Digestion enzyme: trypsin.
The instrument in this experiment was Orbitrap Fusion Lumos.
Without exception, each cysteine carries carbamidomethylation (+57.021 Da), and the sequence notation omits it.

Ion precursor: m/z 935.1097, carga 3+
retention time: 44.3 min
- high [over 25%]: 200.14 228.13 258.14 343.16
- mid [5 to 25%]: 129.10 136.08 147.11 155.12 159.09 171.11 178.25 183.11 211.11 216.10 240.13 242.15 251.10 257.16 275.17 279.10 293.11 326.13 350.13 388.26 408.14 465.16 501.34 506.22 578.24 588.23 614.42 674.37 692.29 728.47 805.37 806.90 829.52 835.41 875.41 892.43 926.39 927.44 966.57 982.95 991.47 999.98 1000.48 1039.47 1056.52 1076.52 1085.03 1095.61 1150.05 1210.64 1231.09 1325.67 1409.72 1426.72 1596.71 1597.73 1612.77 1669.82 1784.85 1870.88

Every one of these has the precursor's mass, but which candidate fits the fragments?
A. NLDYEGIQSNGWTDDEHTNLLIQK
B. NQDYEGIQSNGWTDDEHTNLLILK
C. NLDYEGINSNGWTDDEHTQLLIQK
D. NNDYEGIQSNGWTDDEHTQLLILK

Selected: A, NLDYEGIQSNGWTDDEHTNLLIQK.

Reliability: high, 99%
Annotated peaks: {"129.10": "y1-H2O", "136.08": "immonium Y", "147.11": "y1", "159.09": "immonium W", "171.11": "internal GI", "200.14": "a2", "211.11": "b2-NH3", "216.10": "internal QS", "228.13": "b2", "242.15": "internal IQ", "251.10": "internal DY-CO", "257.16": "y2-H2O", "258.14": "y2-NH3", "275.17": "y2", "279.10": "internal DY", "293.11": "internal YE", "326.13": "b3-NH3", "343.16": "b3", "350.13": "internal YEG", "388.26": "y3", "408.14": "internal DYE", "465.16": "internal DYEG", "501.34": "y4", "506.22": "b4", "614.42": "y5", "692.29": "b6", "728.47": "y6", "805.37": "b7", "806.90": "y13++", "829.52": "y7", "835.41": "y14++", "892.43": "y15++", "927.44": "y16-NH3++", "966.57": "y8", "991.47": "y17-NH3++", "999.98": "y17++", "1000.48": "y17++ iso1", "1056.52": "y18++", "1076.52": "y19-NH3++", "1085.03": "y19++", "1095.61": "y9", "1210.64": "y10", "1231.09": "y21++", "1325.67": "y11", "1426.72": "y12", "1669.82": "y14", "1870.88": "y16"}